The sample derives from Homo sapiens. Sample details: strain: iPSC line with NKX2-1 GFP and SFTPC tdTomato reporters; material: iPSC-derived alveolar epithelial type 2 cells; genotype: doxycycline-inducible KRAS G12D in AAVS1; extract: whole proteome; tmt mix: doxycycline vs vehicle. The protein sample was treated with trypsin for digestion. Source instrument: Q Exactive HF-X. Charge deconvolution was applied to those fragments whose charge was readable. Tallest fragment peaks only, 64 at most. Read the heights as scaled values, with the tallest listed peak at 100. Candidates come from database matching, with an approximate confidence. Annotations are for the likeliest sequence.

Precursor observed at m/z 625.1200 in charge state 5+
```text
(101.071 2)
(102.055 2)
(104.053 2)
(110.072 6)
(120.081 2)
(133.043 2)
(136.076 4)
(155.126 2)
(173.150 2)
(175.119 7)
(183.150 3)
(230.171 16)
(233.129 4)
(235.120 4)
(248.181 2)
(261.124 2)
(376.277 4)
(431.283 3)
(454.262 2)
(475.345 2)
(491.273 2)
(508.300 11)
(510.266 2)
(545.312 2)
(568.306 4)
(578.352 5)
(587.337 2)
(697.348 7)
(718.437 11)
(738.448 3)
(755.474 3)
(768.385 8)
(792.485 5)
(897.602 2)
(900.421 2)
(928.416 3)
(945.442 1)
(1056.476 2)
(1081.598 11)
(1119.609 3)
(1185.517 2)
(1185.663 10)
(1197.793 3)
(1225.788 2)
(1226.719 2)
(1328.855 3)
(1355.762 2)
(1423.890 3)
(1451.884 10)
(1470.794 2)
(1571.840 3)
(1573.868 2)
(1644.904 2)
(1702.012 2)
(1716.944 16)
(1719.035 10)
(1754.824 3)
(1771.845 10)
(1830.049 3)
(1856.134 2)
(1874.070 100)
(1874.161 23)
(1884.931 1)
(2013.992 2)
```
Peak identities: {"y1 +R": 175.119, "y4 +PHV": 508.300, "y6 +PI": 718.437, "b2 +(tmt)-SH": 454.262, "b3 +N": 568.306, "b4 +E": 697.348, "b5 +A": 768.385, "b6 +C(cam)": 928.416, "b7 +Q": 1056.476, "b8 +E": 1185.517, "b11 +NK(tmt)D": 1771.845, "b12 +L": 1884.931, "y4-NH3": 491.273, "b11-NH3": 1754.824, "a6": 900.421, "int(NK(tmt)D)": 587.337, "Imm-Q": 101.071, "Imm-E": 102.055, "Imm-M": 104.053, "Imm-H": 110.072, "Imm-C(cam)": 133.043, "Imm-Y": 136.076, "intact tag": 230.171}
Best match: (tmt)-SHNEAC(cam)QENK(tmt)DLQPYMPIPHVR (0.99)
Molecular formula: C129[13C]8H215N37[15N]2O40S2 | Monoisotopic mass: 3120.5639 Da | Intensity explained: 29% | Protein match: Inner nuclear membrane protein Man1 (LEMD3, Q9Y2U8)